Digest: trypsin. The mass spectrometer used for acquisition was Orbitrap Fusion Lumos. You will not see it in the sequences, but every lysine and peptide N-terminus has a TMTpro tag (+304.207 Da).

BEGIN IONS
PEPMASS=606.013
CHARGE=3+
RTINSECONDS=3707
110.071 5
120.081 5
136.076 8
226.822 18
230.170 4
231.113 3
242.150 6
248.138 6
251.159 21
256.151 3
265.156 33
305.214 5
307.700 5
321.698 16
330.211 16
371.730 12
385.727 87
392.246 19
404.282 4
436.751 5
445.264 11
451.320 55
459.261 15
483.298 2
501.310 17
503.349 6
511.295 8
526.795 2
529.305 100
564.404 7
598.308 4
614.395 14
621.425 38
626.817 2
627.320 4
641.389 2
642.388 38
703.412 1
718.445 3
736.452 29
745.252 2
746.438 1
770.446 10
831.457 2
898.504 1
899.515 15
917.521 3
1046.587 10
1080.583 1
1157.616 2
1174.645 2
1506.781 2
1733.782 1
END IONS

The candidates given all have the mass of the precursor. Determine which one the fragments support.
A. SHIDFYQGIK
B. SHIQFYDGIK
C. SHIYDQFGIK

Answer: B

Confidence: near certain
Annotated peaks:
- 110.071: H immonium
- 120.081: F immonium
- 136.076: Y immonium
- 242.150: int IQ
- 256.151: b2-H2O++
- 265.156: b2++
- 305.214: cleaved tag
- 321.698: b3++
- 385.727: b4++
- 392.246: b1+
- 451.320: y1+
- 459.261: b5++
- 501.310: a2+
- 511.295: b2-H2O+
- 529.305: b2+
- 564.404: y2+
- 598.308: b7++
- 614.395: a3+
- 621.425: y3+
- 626.817: b8++
- 642.388: b3+
- 718.445: y4-H2O+
- 736.452: y4+
- 770.446: b4+
- 899.515: y5+
- 917.521: b5+
- 1046.587: y6+
- 1080.583: b6+
- 1157.616: y7-NH3+
- 1174.645: y7+